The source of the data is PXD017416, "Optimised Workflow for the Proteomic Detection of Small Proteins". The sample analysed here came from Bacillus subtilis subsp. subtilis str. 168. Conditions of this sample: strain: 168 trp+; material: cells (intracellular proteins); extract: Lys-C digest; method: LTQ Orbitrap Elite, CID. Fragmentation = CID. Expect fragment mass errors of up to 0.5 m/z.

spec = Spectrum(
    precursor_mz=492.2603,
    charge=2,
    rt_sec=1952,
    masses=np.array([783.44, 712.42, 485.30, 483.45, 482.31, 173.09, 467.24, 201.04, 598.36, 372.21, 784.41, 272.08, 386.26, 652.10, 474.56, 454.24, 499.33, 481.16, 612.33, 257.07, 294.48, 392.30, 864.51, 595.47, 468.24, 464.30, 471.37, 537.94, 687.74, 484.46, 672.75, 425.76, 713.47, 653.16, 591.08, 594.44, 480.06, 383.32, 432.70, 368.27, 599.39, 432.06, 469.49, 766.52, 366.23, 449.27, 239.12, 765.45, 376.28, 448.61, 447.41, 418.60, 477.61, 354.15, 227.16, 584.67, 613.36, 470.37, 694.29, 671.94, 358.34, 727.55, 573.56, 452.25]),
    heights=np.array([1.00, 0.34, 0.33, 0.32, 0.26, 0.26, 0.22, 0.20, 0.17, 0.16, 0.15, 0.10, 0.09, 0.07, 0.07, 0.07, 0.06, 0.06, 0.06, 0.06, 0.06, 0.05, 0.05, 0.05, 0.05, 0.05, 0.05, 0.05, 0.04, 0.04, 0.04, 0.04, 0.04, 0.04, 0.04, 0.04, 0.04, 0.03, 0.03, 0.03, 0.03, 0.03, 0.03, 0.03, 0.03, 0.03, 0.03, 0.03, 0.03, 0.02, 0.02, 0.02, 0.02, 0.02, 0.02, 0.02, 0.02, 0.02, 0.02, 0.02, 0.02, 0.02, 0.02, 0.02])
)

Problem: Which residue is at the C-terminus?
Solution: Threonine, i.e. T.

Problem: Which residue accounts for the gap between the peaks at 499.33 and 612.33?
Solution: With a residue mass of 113.08, leucine or isoleucine (L/I) matches the gap of 113.00.

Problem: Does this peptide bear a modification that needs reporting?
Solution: No, none.

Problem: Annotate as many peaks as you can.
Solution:
- y2 +HT, 257.07
- y3 +D, 372.21
- y4 +I, 485.30
- y5 +I, 598.36
- y6 +N, 712.42
- y7 +A, 783.44
- b2 +SL, 201.04
- b3 +A, 272.08
- b4 +N, 386.26
- b5 +I, 499.33
- b6 +I, 612.33
- b7 +D, 727.55
- b8 +H, 864.51
- y2-H2O, 239.12
- y3-H2O, 354.15
- y4-H2O, 467.24
- y7-H2O, 765.45
- b4-H2O, 368.27
- b5-NH3, 482.31
- b6-H2O, 594.44
- b6-NH3, 595.47
- a2, 173.09
- a5, 471.37
- p-H2O²⁺, 483.45
- y4-H2O+i, 468.24
- y5+i, 599.39
- b6+i, 613.36
- y6+i, 713.47
- y7+i, 784.41

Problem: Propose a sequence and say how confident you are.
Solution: SLANIIDHT - near certain, 99%

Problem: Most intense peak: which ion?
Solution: The ion y7 gives the peak at m/z 783.44; it corresponds to the last 7 residues (ANIIDHT), charge 1+.